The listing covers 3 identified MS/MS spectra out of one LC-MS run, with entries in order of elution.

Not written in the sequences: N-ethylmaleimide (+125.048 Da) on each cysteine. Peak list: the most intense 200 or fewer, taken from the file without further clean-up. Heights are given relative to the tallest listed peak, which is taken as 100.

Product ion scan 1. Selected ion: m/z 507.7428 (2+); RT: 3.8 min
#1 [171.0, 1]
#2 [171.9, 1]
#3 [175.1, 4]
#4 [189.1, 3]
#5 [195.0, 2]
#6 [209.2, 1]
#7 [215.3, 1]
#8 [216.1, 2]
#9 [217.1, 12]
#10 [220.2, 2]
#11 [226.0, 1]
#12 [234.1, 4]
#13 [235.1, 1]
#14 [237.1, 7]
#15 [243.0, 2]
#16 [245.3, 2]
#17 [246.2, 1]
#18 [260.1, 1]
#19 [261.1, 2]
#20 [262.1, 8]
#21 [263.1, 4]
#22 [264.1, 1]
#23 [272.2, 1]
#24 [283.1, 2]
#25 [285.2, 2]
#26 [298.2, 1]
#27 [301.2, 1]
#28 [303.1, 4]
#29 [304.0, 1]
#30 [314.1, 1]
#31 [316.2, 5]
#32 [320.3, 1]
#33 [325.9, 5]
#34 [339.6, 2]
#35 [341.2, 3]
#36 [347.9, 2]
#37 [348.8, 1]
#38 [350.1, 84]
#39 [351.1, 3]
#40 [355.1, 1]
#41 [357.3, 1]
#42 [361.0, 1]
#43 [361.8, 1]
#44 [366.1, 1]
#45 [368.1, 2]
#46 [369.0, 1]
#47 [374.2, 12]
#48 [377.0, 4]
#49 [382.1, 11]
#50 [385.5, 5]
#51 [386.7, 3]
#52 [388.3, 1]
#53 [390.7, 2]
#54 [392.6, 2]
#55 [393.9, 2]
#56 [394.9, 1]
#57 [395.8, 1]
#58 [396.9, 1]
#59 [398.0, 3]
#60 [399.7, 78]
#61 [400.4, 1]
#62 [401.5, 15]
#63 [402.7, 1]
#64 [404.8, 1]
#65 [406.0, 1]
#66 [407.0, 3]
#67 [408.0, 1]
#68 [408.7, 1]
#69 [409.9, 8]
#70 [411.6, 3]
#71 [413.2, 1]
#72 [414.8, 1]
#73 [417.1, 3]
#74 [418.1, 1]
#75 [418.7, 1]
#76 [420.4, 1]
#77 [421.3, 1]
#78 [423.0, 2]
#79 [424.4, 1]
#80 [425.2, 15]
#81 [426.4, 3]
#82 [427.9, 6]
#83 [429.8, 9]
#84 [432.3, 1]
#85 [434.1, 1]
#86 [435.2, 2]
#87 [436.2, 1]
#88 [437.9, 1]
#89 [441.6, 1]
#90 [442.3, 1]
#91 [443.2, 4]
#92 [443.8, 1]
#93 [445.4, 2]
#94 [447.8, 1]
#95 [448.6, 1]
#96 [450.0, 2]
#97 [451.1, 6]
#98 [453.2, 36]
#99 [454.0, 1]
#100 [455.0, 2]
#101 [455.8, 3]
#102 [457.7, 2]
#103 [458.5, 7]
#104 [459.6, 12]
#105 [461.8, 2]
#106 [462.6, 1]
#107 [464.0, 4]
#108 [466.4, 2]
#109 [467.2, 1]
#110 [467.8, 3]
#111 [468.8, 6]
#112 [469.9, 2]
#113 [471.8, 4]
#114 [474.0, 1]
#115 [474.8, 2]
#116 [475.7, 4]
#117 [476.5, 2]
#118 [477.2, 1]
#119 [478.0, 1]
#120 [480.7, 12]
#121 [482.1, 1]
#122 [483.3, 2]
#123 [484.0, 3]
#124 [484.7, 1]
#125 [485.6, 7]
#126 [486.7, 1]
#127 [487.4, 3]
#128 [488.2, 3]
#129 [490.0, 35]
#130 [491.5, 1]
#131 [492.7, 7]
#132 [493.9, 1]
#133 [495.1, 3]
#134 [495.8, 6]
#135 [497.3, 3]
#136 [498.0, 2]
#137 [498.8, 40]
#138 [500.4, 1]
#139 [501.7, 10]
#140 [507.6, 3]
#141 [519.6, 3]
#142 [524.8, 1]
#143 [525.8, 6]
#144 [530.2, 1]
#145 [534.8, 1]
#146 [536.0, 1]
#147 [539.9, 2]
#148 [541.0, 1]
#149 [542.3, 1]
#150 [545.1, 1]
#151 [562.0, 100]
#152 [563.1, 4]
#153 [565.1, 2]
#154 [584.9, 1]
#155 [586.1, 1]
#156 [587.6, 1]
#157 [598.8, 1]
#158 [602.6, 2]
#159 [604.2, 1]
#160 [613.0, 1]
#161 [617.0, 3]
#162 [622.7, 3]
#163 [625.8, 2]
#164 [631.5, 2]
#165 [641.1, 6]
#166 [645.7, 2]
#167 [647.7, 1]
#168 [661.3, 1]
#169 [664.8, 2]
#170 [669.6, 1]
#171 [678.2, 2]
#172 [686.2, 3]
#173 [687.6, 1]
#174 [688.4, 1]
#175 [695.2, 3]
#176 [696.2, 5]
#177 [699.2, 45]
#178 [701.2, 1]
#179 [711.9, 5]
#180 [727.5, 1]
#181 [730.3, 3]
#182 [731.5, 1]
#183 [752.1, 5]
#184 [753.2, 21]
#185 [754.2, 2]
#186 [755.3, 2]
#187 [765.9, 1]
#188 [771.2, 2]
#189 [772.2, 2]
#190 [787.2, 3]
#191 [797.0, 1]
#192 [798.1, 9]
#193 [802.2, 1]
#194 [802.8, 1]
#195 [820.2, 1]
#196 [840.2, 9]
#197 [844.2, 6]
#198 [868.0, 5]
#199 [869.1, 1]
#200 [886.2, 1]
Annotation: 175.1 [y1] | 217.1 [b2] | 303.1 [y2] | 316.2 [b3] | 350.1 [y6(2+)] | 374.2 [y3] | 399.7 [y7(2+)] | 425.2 [a4] | 453.2 [b4] | 454.0 [b4 isotope] | 498.8 [prec-H2O(2+)] | 562.0 [y5] | 563.1 [y5 isotope] | 641.1 [b6] | 699.2 [y6] | 798.1 [y7] | 840.2 [b8]
Likeliest peptide: SEVHGMAQR (very strong)
Modified residues: none
Calculated monoisotopic mass: 1013.4713 Da
Intensity explained: 48%
Precursor neutral mass: 1013.471 Da

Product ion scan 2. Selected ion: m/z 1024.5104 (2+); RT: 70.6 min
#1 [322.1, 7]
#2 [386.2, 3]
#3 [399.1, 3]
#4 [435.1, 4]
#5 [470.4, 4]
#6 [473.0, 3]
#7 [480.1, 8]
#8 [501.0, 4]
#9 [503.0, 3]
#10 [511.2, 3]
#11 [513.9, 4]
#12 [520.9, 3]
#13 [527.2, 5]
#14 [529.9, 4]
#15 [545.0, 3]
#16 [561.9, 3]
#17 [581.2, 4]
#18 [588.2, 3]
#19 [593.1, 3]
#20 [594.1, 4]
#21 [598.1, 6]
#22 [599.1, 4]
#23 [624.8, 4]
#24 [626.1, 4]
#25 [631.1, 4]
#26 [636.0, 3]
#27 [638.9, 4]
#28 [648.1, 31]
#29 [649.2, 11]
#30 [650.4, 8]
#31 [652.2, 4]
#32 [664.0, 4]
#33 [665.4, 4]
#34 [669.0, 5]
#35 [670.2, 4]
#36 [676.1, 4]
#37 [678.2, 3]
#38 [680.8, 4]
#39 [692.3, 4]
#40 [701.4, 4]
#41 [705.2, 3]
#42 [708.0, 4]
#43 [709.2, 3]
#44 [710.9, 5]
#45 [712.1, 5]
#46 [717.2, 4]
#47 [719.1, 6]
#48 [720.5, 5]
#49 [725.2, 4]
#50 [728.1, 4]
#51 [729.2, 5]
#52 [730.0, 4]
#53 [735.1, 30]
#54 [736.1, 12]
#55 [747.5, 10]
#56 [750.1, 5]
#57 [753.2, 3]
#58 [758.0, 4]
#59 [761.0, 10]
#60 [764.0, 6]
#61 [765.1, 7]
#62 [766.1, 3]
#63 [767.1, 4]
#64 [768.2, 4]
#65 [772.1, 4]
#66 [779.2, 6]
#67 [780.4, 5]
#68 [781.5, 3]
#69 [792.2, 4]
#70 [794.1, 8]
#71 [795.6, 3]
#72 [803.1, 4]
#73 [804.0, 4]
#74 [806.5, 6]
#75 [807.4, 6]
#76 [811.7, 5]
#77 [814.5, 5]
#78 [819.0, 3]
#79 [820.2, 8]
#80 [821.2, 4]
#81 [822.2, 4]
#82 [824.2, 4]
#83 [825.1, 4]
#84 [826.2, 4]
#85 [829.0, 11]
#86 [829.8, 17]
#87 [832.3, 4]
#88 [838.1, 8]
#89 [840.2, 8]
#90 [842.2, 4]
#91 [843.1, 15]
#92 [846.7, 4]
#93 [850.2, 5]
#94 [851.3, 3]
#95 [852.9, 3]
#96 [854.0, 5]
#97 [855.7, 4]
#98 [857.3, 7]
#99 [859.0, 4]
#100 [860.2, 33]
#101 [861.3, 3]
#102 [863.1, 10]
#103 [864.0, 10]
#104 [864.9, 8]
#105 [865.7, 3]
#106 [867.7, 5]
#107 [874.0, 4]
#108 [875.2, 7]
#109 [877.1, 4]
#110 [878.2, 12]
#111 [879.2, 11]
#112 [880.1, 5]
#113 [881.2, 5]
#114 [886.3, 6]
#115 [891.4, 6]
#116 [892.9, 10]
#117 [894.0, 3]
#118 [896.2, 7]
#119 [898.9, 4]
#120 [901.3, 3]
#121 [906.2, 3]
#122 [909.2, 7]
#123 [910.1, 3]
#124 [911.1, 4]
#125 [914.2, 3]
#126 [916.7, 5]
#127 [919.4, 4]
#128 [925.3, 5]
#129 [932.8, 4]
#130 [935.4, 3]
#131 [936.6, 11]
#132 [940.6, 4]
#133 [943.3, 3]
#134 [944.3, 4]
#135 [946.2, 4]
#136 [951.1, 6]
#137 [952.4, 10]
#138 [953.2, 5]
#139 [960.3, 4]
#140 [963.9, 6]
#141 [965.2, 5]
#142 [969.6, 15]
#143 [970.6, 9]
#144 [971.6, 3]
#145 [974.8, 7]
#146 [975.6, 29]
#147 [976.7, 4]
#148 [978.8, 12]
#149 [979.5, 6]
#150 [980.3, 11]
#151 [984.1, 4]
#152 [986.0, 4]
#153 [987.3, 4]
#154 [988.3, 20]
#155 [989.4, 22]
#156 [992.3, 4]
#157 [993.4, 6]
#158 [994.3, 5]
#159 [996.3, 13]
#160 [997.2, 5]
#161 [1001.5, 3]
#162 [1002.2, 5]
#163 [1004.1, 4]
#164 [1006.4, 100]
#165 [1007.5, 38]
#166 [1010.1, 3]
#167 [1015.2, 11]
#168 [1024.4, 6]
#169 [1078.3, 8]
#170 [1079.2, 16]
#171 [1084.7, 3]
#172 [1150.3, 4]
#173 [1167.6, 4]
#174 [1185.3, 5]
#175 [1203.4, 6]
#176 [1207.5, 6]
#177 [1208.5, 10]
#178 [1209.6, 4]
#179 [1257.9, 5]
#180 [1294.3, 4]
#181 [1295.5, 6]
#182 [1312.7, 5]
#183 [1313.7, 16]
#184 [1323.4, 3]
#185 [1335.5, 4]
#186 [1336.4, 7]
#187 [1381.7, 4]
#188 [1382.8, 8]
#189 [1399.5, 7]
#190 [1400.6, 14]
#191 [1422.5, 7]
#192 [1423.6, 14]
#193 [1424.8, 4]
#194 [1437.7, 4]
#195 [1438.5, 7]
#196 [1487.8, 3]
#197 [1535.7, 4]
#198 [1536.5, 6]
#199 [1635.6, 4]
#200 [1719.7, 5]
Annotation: 480.1 [y4] | 648.1 [y6] | 649.2 [y6 isotope] | 735.1 [y7] | 736.1 [y7 isotope] | 840.2 [b9] | 863.1 [y9] | 969.6 [b10] | 970.6 [b10 isotope] | 988.3 [y21(2+)] | 1015.2 [prec-H2O(2+)] | 1207.5 [y13] | 1312.7 [b15] | 1335.5 [y15] | 1399.5 [b16] | 1422.5 [y16]
Likeliest peptide: ADLIVISGAEGGTGASPASSMR with an M+1 precursor (strong)
Modified residues: none
Calculated monoisotopic mass: 2046.0052 Da
Intensity explained: 14%
Precursor neutral mass: 2047.006 Da (M+1 peak)

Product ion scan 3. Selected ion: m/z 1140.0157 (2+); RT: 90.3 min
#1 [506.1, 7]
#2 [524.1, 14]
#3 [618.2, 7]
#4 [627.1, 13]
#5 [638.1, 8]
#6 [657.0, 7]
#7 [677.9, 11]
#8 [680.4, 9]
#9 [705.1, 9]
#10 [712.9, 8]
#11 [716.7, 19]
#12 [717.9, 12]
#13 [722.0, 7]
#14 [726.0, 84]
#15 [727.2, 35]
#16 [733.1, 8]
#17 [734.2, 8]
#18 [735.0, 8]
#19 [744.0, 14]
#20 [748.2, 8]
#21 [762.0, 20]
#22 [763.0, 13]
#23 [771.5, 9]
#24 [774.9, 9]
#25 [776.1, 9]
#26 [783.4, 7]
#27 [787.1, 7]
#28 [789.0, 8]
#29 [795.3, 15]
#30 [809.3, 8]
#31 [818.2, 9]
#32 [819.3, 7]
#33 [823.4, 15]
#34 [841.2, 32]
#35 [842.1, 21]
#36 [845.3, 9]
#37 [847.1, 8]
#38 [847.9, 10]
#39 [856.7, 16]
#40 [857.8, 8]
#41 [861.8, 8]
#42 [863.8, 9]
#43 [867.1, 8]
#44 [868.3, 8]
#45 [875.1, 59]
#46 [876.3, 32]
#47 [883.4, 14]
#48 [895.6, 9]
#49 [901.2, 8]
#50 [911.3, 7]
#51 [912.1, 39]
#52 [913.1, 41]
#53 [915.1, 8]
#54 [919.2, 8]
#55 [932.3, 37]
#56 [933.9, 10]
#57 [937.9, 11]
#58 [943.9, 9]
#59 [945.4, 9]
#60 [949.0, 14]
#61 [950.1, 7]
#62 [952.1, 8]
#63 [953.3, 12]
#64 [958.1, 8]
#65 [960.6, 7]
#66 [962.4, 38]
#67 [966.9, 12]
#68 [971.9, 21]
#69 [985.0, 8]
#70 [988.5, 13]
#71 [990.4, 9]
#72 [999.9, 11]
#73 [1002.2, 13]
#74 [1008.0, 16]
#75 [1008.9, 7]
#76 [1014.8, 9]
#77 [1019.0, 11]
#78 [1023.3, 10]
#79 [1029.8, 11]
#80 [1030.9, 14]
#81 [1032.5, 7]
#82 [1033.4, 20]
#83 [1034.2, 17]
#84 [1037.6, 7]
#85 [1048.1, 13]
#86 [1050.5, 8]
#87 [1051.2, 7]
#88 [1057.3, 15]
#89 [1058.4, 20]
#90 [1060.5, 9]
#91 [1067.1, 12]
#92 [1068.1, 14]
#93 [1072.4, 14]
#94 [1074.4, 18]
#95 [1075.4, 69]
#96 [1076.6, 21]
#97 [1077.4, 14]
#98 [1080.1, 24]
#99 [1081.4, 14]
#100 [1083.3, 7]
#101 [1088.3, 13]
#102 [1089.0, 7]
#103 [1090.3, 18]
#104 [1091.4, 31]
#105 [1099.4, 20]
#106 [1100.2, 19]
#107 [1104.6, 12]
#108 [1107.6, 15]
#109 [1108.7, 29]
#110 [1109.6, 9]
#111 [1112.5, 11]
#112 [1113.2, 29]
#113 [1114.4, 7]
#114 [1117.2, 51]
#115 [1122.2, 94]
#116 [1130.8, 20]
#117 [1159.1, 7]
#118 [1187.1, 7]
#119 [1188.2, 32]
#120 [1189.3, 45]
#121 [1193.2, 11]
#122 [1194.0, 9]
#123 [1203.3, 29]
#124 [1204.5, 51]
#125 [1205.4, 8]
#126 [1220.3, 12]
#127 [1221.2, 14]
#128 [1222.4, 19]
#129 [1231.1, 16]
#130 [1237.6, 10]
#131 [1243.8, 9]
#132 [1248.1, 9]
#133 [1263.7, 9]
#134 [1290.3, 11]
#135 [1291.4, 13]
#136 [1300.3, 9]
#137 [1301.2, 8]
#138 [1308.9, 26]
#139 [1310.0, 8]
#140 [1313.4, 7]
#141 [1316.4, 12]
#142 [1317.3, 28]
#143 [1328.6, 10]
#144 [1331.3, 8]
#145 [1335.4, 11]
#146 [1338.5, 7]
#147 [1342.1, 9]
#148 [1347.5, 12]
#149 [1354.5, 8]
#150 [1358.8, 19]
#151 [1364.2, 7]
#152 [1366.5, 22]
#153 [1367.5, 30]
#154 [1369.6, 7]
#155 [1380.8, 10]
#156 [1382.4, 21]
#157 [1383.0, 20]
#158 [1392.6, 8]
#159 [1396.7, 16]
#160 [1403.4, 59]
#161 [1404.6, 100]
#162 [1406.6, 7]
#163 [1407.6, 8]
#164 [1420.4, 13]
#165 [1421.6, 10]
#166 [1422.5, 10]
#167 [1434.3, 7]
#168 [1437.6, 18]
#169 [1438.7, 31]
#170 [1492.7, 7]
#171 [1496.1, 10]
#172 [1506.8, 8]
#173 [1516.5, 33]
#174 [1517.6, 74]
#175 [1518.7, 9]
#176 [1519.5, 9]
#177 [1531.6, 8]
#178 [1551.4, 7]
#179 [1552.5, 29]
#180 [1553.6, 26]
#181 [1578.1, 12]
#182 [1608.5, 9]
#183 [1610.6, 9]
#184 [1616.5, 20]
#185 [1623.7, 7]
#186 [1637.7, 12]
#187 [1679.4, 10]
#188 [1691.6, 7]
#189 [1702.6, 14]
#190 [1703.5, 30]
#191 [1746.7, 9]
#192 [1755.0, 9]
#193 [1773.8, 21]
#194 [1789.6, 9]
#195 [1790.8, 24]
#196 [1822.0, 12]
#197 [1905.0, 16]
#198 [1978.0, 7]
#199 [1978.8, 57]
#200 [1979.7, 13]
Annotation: 506.1 [y4] | 726.0 [y6] | 727.2 [y6 isotope] | 734.2 [a7] | 762.0 [b7] | 763.0 [b7 isotope] | 841.2 [y7] | 842.1 [y7 isotope] | 875.1 [b8] | 876.3 [b8 isotope] | 912.1 [y8] | 962.4 [b9] | 1058.4 [y19(2+) or y9-NH3] | 1074.4 [b10-NH3] | 1075.4 [y9] | 1076.6 [y9 isotope] | 1091.4 [b10] | 1130.8 [prec-H2O(2+)] | 1188.2 [y10] | 1204.5 [b11] | 1205.4 [b11 isotope] | 1317.3 [y11] | 1367.5 [b12] | 1404.6 [y12] | 1438.7 [b13] | 1517.6 [y13] | 1518.7 [y13 isotope] | 1610.6 [b15] | 1616.5 [y14] | 1703.5 [y15] | 1773.8 [b16 or y16-NH3] | 1790.8 [y16] | 1978.8 [y18] | 1979.7 [y18 isotope]
Likeliest peptide: YHGMSSVLSQ[Deamidated]LYADGYMEAR (strong)
Modified residues: deamidation on Q10
Calculated monoisotopic mass: 2278.0035 Da
Intensity explained: 34%
Precursor neutral mass: 2278.017 Da

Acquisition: Peptides were produced with trypsin as the protease. Instrument: Orbitrap Fusion Lumos (fragmentation by CID). Fragment tolerance: 0.5 m/z.